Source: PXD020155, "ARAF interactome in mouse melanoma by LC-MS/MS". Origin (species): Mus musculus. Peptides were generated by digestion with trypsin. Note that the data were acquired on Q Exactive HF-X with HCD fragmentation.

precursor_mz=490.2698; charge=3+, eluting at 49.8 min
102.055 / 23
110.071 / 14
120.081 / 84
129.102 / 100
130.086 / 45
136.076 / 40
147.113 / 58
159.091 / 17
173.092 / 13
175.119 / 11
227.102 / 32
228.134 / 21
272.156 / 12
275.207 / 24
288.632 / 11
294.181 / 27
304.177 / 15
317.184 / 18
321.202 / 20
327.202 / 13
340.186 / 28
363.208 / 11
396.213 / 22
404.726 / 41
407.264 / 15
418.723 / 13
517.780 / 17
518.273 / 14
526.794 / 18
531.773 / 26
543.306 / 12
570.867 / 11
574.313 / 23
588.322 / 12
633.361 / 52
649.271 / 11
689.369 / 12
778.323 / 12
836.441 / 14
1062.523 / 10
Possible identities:
  RFKEQFPEIFK	0.99
Molecular formula: C71H105N17O17
Calculated monoisotopic mass: 1467.7874 Da
Intensity explained: 63%
Organism: Mus musculus
Measured neutral mass: 1467.788 Da
Order taken from the database: R1-F2, K3-Q5, P7-E8
Matched peaks: immonium E at 102.055, immonium F at 120.081, y1-H2O at 129.102, y1-NH3 at 130.086, y1 at 147.113, PE internal at 227.102, b4-H2O 2+ at 272.156, y2 at 294.181, b2 at 304.177, y5 2+ at 317.184, PEI internal at 340.186, y3 at 407.264, b6 2+ at 418.723, b8 2+ at 531.773, b4-H2O at 543.306, y9-H2O 2+ at 574.313, y5 at 633.361, b5 at 689.369, b6 at 836.441